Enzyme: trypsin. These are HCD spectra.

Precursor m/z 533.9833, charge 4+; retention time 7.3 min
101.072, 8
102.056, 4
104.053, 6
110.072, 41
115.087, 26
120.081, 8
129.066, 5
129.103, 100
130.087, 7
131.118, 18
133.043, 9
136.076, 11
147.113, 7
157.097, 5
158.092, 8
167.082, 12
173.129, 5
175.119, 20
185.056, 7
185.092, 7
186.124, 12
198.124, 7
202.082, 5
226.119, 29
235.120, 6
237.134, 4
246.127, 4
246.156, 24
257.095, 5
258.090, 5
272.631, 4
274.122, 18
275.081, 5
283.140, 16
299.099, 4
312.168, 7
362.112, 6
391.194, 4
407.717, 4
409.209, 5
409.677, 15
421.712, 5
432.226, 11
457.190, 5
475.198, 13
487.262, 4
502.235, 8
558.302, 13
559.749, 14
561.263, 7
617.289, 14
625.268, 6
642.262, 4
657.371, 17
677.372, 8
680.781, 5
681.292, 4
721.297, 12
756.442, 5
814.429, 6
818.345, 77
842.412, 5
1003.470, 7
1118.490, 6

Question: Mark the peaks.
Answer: 818.345 y7, 246.156 y2, 175.119 y1, 274.122 b2, 409.677 y7^2, 559.749 y10^2, 475.198 b4, 721.297 y6, 133.043 C(cam) immonium, 502.235 y9^2, 158.092 y1-NH3, 101.072 Q immonium, 1003.470 y9, 561.263 y5, 104.053 M immonium, 1118.490 y10, 625.268 y11^2, 362.112 int C[Carbamidomethyl]NS, 680.781 y12-NH3^2, 457.190 b4-H2O, 102.056 E immonium, 642.262 b6-NH3, 246.127 a2

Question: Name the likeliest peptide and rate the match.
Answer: LC[Carbamidomethyl]NSPSPQMN[Deamidated]GKPC[Carbamidomethyl]EGEAR - very strong, 99%

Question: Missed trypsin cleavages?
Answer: Zero missed sites.